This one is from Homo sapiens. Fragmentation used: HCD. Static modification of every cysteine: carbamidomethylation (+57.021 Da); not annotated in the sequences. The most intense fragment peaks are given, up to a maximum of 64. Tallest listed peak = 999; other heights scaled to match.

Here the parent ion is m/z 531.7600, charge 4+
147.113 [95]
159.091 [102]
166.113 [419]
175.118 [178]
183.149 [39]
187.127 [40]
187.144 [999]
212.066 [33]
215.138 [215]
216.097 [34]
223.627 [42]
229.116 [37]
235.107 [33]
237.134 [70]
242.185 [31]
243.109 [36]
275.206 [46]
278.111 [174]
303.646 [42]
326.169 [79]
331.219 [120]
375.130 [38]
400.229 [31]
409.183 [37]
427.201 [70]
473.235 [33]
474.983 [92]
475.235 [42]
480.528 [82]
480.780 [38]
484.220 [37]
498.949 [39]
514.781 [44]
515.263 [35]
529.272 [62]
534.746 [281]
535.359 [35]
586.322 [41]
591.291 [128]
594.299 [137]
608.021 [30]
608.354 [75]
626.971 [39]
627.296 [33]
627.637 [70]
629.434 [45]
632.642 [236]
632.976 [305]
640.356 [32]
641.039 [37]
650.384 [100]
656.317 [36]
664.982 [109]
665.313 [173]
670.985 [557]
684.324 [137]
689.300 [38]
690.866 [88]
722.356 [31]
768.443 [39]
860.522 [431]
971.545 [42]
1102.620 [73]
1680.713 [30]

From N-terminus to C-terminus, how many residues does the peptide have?
Residues: 16.

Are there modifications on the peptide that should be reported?
No, none.

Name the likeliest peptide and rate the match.
1) IDDRKEWLTNFMEDRR (90%)

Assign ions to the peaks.
159.091: imm. W, 166.113: y_2^2, 175.118: y_1, 223.627: y_3^2, 229.116: b_2, 331.219: y_2, 400.229: internal-DRK, 427.201: y_6^2, 484.220: y_7^2, 515.263: internal-WLTN, 529.272: internal-DRKE, 534.746: y_8^2, 591.291: y_9^2, 594.299: y_13^3, 632.642: y_14^3, 632.976: y_14^3 M+1, 670.985: y_15^3, 684.324: y_10^2, 689.300: y_5-NH3

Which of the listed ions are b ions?
b2.